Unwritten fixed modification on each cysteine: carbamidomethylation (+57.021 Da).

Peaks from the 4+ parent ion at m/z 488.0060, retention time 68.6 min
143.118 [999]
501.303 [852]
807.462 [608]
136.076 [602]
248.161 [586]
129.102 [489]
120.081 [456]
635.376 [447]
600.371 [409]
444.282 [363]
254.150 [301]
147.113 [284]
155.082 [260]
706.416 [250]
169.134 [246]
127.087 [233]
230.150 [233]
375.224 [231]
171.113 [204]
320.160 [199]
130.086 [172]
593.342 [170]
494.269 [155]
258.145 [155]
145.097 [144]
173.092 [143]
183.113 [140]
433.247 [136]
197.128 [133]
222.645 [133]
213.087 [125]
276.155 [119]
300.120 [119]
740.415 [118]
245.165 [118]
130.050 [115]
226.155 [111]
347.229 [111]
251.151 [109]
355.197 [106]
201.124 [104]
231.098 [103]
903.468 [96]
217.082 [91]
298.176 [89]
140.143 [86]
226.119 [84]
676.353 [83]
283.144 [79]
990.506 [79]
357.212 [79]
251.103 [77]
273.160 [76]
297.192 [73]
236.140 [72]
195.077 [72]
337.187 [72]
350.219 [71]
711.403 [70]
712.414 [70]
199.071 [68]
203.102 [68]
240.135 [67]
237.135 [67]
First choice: DKLHVFYSETEVGPVTK (0.99)
Molecular formula: C89H137N21O28; Calculated mass: 1947.9942 Da; Error: +0.4 ppm; Bonds covered: 12 of 16; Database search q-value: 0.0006; Observed mass: 1947.995 Da; Stretches of unproven order: D1-L3, E9-E11
Interpreted peaks:
mz,ion
501.303,y(5)
136.076,immonium Y
248.161,y(2)
129.102,y(1)-H2O
120.081,immonium F
600.371,y(6)
444.282,y(4)
254.150,int VGP
147.113,y(1)
155.082,int GP
169.134,int PV-CO
127.087,int GP-CO
230.150,y(2)-H2O
130.086,y(1)-NH3
593.342,b(5)
494.269,b(4)
183.113,int VT-H2O
197.128,int PV
222.645,y(4) 2+
213.087,int ET-H2O
740.415,b(6)
347.229,y(3)
251.151,int LH
355.197,int GPVT
201.124,int VT
231.098,int ET
903.468,b(7)
217.082,int SE
298.176,int PVT
226.119,b(2)-H2O
990.506,b(8)
357.212,b(3)
251.103,int YS
350.219,int LHV
711.403,y(7)-H2O
712.414,a(6)
199.071,int SE-H2O
203.102,int ET-CO
237.135,int HV

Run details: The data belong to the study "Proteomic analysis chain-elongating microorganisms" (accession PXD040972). Experimental condition: organism: Clostridium kluyveri-dominated enrichment culture; material: cell pellet; medium: mineral medium. Protease: trypsin. Instrument: Q Exactive, HCD.